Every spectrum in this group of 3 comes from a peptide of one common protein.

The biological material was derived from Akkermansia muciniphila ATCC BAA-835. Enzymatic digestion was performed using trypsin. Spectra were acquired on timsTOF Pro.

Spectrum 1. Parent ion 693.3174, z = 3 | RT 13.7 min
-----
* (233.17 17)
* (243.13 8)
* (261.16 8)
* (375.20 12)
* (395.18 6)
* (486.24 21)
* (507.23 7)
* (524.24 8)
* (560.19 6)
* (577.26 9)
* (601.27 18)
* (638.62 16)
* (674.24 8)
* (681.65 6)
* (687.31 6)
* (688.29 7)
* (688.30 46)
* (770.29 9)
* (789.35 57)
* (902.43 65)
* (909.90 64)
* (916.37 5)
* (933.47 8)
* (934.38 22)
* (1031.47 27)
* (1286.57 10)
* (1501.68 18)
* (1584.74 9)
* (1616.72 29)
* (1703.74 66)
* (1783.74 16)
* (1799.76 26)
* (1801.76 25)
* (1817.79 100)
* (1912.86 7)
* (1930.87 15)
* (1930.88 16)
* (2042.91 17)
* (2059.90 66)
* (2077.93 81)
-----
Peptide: FLNSDENNIEITSDSSHR 99%
Annotation:
| m/z | ion |
|---|---|
| 486.24 | y4 |
| 601.27 | y5 |
| 688.30 | y6 |
| 789.35 | y7 |
| 395.18 | y7^2+ |
| 902.43 | y8 |
| 1031.47 | y9 |
| 1501.68 | y13 |
| 1616.72 | y14 |
| 1703.74 | y15 |
| 1817.79 | y16 |
| 1930.87 | y17 |
| 261.16 | b2 |
| 375.20 | b3 |
| 577.26 | b5 |
| 934.38 | b8 |
| 507.23 | y9-H2O^2+ |
| 1799.76 | y16-H2O |
| 1912.86 | y17-H2O |
| 688.29 | b6-H2O |
| 916.37 | b8-H2O |
| 233.17 | a2 |
| 687.31 | prec-H2O^3+ |
| 2077.93 | prec |
| 243.13 | internal IE |

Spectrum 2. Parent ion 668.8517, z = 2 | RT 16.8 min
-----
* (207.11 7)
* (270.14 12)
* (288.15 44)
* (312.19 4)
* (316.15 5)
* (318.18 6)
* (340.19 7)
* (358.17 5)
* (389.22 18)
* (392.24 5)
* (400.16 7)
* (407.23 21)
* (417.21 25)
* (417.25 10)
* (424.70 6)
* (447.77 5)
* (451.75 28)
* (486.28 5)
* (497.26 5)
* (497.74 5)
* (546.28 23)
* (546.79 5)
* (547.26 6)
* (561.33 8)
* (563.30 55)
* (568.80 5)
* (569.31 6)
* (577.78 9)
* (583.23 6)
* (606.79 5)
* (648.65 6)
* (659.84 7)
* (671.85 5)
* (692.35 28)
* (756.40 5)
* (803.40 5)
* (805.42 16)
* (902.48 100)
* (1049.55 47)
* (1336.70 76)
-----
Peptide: SLSFPIEPGPHR 99%
Annotation:
| m/z | ion |
|---|---|
| 563.30 | y5 |
| 692.35 | y6 |
| 805.42 | y7 |
| 902.48 | y8 |
| 451.75 | y8^2+ |
| 1049.55 | y9 |
| 568.80 | y10^2+ |
| 288.15 | b3 |
| 546.28 | y5-NH3 |
| 270.14 | b3-H2O |
| 417.21 | b4-H2O |
| 756.40 | b7-H2O |
| 659.84 | prec-H2O^2+ |
| 1336.70 | prec |
| 340.19 | internal PIE |

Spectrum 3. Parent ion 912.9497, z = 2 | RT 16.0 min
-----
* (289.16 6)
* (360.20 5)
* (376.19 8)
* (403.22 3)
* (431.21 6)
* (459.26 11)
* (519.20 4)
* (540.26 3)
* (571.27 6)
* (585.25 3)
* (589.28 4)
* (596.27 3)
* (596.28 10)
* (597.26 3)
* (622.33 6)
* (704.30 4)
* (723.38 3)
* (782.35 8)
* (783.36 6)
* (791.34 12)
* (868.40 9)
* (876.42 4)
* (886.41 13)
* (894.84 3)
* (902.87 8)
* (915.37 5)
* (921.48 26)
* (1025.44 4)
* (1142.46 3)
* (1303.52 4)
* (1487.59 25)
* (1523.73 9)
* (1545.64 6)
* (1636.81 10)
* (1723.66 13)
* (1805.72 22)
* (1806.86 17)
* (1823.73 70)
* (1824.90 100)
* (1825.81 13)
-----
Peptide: TSLEGTDSLPTTYVANR 99%
Annotation:
| m/z | ion |
|---|---|
| 289.16 | y2 |
| 360.20 | y3 |
| 459.26 | y4 |
| 622.33 | y5 |
| 723.38 | y6 |
| 921.48 | y8 |
| 1523.73 | y14 |
| 1636.81 | y15 |
| 431.21 | b4 |
| 589.28 | b6 |
| 704.30 | b7 |
| 791.34 | b8 |
| 571.27 | b6-H2O |
| 886.41 | b9-H2O |
| 403.22 | a4 |
| 1824.90 | prec |

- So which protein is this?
  YD repeat protein (Amuc_0036, B2UL94).